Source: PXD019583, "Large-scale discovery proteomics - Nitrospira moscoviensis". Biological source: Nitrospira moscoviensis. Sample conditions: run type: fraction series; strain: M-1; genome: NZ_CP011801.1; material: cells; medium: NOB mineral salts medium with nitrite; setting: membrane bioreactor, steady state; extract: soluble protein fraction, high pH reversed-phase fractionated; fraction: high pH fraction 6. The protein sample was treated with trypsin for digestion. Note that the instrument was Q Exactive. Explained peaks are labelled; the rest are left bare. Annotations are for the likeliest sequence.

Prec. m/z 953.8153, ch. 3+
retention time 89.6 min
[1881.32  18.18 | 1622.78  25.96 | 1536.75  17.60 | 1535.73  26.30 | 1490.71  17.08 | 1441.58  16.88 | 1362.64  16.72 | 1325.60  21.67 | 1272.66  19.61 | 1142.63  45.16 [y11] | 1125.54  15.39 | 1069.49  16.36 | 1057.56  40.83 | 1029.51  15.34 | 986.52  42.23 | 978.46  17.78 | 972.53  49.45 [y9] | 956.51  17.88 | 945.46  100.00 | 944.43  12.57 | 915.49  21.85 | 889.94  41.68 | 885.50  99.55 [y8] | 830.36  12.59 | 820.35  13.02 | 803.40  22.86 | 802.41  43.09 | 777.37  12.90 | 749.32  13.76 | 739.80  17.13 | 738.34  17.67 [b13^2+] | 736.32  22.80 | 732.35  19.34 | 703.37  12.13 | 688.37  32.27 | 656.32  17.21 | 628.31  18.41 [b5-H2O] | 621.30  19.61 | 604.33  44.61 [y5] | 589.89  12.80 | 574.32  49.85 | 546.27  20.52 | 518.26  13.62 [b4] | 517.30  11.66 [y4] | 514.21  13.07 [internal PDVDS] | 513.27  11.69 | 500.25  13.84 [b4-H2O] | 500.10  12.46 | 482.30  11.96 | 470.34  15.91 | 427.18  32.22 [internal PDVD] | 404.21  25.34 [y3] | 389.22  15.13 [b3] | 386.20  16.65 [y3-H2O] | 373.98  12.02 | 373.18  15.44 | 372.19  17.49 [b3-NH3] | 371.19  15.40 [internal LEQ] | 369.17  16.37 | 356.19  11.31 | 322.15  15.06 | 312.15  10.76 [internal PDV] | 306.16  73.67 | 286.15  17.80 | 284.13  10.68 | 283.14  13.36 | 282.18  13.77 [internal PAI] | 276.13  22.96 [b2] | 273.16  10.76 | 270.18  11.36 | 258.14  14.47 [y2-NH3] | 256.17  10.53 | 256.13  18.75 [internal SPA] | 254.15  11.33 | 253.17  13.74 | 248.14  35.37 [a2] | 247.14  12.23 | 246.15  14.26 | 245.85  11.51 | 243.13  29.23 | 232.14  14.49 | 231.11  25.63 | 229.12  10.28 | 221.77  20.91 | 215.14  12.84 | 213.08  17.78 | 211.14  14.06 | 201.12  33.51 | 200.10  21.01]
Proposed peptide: QFLEQMGKPDVDSIEGLSPAISIEQK 90%
Bond coverage: 10 of 25; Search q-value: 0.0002; From protein: UvrABC system protein A (uvrA, A0A0K2G7P1); Stretches of unproven order: Q1-F2, Q5-S13, I14-E15, G16-L17, P19-I21, E24-K26